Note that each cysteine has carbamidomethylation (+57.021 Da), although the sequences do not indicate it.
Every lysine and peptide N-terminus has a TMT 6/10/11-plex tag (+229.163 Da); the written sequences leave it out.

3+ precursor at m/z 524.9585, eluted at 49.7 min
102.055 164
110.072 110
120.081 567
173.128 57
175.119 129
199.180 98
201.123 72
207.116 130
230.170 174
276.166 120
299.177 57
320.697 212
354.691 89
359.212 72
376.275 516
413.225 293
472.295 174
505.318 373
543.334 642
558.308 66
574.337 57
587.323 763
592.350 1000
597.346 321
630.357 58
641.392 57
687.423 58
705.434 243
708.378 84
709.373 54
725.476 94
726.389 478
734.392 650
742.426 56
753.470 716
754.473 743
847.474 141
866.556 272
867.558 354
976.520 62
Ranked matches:
- IEDFIEALHTR (firm)
Calculated monoisotopic mass: 1571.8510 Da | Cleavages seen: 8 of 10 | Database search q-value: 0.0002 | Observed mass: 1571.854 Da | Order taken from the database: I1-E2, A7-L8
Matched peaks:
b3	587.323
b4	734.392
immonium F	120.081
y6	726.389
y5	597.346
y3	413.225
b2	472.295
whole tag	230.170
immonium E	102.055
b5	847.474
y3++	207.116
y1	175.119
y2	276.166
immonium H	110.072
y6-H2O++	354.691
y6-H2O	708.378
b6	976.520
y5++	299.177

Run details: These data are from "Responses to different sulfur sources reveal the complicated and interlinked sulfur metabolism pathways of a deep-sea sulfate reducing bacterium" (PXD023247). The biological source of the sample is Oceanidesulfovibrio marinus. The sample: run type: fraction series; strain: CS1; material: cells. Enzymatic digestion was performed using trypsin. Acquired on Q Exactive Plus with HCD.